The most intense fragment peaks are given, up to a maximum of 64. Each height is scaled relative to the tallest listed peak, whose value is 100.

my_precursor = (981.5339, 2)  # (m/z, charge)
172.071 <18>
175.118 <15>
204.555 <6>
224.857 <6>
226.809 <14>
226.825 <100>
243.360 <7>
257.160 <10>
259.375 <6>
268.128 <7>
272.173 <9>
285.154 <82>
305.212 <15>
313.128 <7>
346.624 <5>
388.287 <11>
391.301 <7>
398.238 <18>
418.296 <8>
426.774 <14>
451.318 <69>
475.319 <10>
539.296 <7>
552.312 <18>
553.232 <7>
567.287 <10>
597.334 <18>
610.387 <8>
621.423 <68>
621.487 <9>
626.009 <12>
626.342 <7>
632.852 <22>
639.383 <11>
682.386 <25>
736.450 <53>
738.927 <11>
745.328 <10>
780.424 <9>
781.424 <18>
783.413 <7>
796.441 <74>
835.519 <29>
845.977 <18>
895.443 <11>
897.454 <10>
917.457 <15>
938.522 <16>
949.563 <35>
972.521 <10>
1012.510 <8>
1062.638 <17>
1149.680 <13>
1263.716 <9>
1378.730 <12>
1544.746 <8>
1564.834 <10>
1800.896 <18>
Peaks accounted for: {"b2": 172.071, "a3": 257.160, "b3-17": 268.128, "b3": 285.154, "intact tag": 305.212, "b4": 398.238, "y1": 451.318, "b5-17": 567.287, "y3": 621.423, "y4": 736.450, "y5": 835.519, "y6": 949.563, "precursor-18^2": 972.521, "y7": 1062.638, "y8": 1149.680, "y9": 1263.716, "y10": 1378.730, "y11": 1564.834}
Rank 1: NGLLWDNSLNVDGIK[TMTpro], 0.99
Mods: a TMTpro tag on K15 | Share of listed intensity explained: 45% | Bonds covered: 12 of 14 | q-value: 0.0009 | Precursor neutral mass: 1961.053 Da

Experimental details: Peptides were produced with trypsin as the protease. Instrument of acquisition: Orbitrap Fusion Lumos.